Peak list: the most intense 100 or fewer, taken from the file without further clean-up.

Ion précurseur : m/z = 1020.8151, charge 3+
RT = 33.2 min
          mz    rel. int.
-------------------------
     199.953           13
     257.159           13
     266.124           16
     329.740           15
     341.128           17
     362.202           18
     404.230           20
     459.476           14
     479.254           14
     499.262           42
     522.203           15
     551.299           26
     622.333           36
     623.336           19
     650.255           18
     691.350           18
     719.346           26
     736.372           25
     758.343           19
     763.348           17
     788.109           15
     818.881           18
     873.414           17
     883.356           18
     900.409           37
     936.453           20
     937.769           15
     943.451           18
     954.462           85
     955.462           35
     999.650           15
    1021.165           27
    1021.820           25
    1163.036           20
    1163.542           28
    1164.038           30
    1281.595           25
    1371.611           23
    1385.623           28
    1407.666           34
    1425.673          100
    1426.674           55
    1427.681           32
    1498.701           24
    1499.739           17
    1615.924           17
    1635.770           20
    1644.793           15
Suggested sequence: KGAFFANPC[Carbamidomethyl]YTQIHPTC[Carbamidomethyl]IPVSGDHQSK
ID confidence: fairly confident, 90%
Modifications: carbamidomethylation on C9 and carbamidomethylation on C17
Calculated mass: 3059.4382 Da
Bond coverage: 12 of 26
Observed mass: 3059.423 Da
What each peak is: y3 362.202, y4 499.262, y7 758.343, y9 954.462, y13 1425.673, y20++ 1163.036, b3 257.159, b4 404.230, b5 551.299, b6 622.333, b7 736.372, b12 1385.623, b13 1498.701, b14 1635.770, b23++ 1281.595, y9-H2O 936.453, y13-H2O 1407.666, b7-NH3 719.346, internal HQ 266.124, internal PC[Carbamidomethyl]YT 522.203, internal PC[Carbamidomethyl]YTQ 650.255, b6 isotope 623.336, y9 isotope 955.462, y20++ isotope 1163.542, y20++ 2nd isotope 1164.038, y13 isotope 1426.674, y13 2nd isotope 1427.681

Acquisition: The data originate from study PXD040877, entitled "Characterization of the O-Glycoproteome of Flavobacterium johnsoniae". Derived from Flavobacterium johnsoniae UW101. Experimental condition: strain: UW101; extract: SDS-PAGE gel bands, trypsin digest. Peptides were generated by digestion with trypsin. Acquired on Orbitrap Fusion Lumos.